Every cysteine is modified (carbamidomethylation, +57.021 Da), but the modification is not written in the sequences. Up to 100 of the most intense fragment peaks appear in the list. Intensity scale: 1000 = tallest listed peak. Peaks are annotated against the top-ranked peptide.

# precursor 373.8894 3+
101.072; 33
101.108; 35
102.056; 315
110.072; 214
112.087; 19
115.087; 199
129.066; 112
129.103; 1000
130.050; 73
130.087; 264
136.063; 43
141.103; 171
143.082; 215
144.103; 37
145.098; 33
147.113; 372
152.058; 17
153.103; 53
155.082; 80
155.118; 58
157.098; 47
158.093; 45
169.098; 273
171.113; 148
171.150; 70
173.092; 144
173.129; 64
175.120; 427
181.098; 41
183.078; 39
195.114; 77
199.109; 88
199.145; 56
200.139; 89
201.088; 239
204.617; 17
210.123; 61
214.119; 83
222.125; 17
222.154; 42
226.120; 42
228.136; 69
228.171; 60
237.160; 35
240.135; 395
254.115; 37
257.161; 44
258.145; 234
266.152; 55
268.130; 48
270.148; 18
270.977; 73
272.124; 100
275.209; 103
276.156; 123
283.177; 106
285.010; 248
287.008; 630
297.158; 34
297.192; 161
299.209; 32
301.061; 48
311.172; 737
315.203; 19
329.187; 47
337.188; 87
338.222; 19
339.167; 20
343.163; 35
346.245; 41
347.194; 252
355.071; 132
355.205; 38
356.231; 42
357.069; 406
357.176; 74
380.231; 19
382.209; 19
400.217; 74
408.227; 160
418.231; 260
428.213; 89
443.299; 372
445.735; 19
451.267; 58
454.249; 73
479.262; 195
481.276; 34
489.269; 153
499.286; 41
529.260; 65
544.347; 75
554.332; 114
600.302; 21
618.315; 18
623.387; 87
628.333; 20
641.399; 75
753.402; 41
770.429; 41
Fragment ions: y1 = 147.113, y2 = 275.209, y3 = 346.245, y4 = 443.299, y4^2 = 222.154, y5 = 544.347, y6 = 641.399, b2 = 169.098, b3 = 240.135, b4 = 311.172, b5 = 408.227, b6 = 479.262, y1-H2O = 129.103, y1-NH3 = 130.087, y6-H2O = 623.387, b3-H2O = 222.125, a2 = 141.103, a4 = 283.177, a5 = 380.231, a6 = 451.267, AAA internal = 214.119, PAP internal = 266.152, APT internal = 270.148, PAK internal = 297.192, APAP internal = 337.188, immonium K = 101.108
Top hit: PAAAPAPTPAKK
Est. probability: 0.99
Formula: C51H86N14O14
Protein's organism: Neurospora crassa

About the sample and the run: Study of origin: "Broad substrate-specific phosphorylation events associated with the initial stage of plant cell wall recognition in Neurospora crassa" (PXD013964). Organism: Neurospora crassa. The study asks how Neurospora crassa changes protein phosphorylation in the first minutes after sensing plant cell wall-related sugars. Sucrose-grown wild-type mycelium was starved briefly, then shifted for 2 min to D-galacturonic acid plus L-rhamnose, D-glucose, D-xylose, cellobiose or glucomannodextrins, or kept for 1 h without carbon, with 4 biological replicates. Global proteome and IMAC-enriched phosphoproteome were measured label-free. Sample conditions: strain: FGSC 2489; genotype: wild type; medium: Vogel's salts, pre-grown on 2% sucrose; treatment: cellobiose; dose: 0.5%; time: 2 minute. Peptides were generated by digestion with trypsin. Run on Q Exactive.